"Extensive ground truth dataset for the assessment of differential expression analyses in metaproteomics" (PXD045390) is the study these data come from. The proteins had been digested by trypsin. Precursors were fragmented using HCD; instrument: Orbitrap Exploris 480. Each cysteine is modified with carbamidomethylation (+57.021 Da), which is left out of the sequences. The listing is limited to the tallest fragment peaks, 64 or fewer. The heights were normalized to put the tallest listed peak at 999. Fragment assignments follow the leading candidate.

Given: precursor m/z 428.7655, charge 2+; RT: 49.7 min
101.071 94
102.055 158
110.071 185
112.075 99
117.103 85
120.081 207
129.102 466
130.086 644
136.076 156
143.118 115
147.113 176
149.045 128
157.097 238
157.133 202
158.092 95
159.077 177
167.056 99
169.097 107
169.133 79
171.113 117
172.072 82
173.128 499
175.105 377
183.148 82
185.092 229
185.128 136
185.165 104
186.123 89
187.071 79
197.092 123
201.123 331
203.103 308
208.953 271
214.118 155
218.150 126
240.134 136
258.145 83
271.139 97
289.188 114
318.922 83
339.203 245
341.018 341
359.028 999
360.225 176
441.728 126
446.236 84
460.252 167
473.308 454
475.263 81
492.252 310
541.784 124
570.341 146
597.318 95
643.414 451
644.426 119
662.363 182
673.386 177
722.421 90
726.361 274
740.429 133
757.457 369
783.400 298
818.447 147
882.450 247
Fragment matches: 130.086 = y1-NH3, 129.102 = y1-H2O, 473.308 = y5, 643.414 = y7, 757.457 = y8, 201.123 = y2-NH3, 147.113 = y1, 360.225 = y4, 214.118 = b2, 740.429 = y8-NH3, 218.150 = y2, 197.092 = b2-NH3, 289.188 = y3, 271.139 = b3, 186.123 = a2
First choice: VNGIIAAAK
P(correct): 0.99
Could also be: none
Molecular formula: C38H69N11O11; Bonds covered: 8 of 8; Measured neutral mass: 855.516 Da